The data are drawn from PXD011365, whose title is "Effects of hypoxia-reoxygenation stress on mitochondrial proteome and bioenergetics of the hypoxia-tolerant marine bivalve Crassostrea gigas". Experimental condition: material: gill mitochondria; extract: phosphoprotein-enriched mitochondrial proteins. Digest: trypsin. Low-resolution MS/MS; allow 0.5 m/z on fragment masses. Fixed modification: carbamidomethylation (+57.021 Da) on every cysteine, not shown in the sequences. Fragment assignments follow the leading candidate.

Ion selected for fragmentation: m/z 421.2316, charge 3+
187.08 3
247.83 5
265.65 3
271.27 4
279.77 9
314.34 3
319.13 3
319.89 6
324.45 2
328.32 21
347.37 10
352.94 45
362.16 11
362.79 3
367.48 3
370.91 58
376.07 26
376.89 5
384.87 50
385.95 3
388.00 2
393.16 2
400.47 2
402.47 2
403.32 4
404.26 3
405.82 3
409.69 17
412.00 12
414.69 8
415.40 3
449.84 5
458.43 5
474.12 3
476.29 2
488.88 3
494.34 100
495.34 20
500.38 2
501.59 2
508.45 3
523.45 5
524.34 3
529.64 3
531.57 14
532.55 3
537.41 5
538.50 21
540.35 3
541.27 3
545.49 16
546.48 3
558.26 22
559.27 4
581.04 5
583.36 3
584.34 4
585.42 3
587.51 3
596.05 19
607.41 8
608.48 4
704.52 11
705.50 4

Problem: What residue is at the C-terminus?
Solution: It is lysine (K).

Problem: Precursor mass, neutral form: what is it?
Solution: With 1.00728 as the proton mass, (m/z − 1.00728) × 3 = 1260.673 Da.

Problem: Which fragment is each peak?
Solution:
b2	187.08
b5(2+)	279.77
b6(2+)	328.32
y3	347.37
y6(2+)	352.94
b7(2+)	384.87
y4-H2O	476.29
y4	494.34
y4 13C	495.34
y9(2+)	538.50
b5	558.26
b5 13C	559.27
y10(2+)	596.05
y5	607.41
y5 13C	608.48
y6	704.52
y6 13C	705.50

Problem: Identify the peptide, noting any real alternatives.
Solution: ADKDQPLFSIK - 0.99

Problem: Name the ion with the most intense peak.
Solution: m/z 494.34 = y4; the last 4 residues (FSIK), charge 1+.

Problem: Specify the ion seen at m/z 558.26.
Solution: Peak at m/z 558.26, assigned b5: the first 5 residues (ADKDQ), charge 1+.

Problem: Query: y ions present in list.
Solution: y3, y4, y5, y6, y9 and y10.